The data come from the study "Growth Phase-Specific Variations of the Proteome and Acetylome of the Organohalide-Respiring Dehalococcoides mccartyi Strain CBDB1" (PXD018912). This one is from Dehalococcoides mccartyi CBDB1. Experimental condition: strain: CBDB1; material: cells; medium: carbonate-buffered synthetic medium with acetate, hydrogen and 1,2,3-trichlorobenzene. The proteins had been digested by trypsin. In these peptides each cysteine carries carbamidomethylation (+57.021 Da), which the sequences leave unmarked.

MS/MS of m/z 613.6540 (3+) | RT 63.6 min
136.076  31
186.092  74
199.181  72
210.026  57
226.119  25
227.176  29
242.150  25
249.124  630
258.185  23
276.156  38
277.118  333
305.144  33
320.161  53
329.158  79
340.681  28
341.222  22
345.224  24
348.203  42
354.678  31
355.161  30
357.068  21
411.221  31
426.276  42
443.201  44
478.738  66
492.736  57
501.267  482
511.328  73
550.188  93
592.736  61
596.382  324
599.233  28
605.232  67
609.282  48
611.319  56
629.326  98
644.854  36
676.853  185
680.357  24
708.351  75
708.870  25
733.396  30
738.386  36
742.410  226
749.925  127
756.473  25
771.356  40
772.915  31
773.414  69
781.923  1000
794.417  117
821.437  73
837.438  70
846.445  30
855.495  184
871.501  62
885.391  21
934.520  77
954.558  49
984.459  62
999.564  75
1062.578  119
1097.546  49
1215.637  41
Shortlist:
- FEPLHNM(ox)VLIQPQEK | near certain
Calculated monoisotopic mass: 1837.9397 Da; Precursor mass error: +0.3 ppm; Cleavages seen: 11 of 14; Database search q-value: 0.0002; Taxon: Dehalococcoides mccartyi; Precursor neutral mass: 1837.940 Da; Residues the ladder does not order: N6-M7, P12-Q13, E14-K15
Peak annotations:
mz,ion
199.18,internal LI-CO
226.12,internal QP
227.18,internal LI
242.15,internal IQ
249.12,a2
276.16,y2
277.12,b2
348.20,internal PLH
355.16,internal PQE
443.20,b7²⁺
492.74,b8²⁺
501.27,y4
609.28,internal PLHNM(ox)
611.32,y5-H2O
629.33,y5
644.85,y11-CH4SO²⁺
676.85,y11²⁺
708.35,internal PLHNM(ox)V
733.40,y12²⁺
742.41,y6
749.93,y13-CH4SO²⁺
772.92,y13-H2O²⁺
773.41,y13-NH3²⁺
781.92,y13²⁺
837.44,y14-H2O²⁺
846.45,y14²⁺
855.50,y7
885.39,b7
954.56,y8
984.46,b8
1097.55,b9
1215.64,y10